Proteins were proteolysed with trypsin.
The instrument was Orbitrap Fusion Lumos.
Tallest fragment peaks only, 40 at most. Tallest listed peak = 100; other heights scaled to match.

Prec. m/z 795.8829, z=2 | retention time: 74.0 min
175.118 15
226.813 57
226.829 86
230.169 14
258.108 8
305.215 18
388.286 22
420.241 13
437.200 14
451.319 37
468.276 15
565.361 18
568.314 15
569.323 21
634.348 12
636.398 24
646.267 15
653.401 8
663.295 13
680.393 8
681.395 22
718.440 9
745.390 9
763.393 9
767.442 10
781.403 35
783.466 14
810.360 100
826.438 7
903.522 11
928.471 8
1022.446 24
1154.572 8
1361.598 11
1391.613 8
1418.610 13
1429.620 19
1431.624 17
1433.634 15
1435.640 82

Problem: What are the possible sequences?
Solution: [TMTpro]-YTPDFPEMMR
Estimated confidence: 0.99

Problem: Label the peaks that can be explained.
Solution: 175.12 (y1), 305.22 (cleaved tag), 437.20 (y3), 468.28 (b1), 569.32 (b2), 646.27 (y5-NH3), 663.30 (y5), 763.39 (b4-H2O), 781.40 (b4), 810.36 (y6), 928.47 (b5), 1022.45 (y8), 1154.57 (b7)

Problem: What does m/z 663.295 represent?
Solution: Peak at m/z 663.295, assigned y5: the last 5 residues (PEMMR), charge 1+.

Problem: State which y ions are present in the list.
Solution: y1, y3, y5, y6 and y8.

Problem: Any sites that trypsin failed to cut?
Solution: Count: 0.

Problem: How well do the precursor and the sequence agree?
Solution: Error -1.9 ppm vs. calculated m/z 795.8844.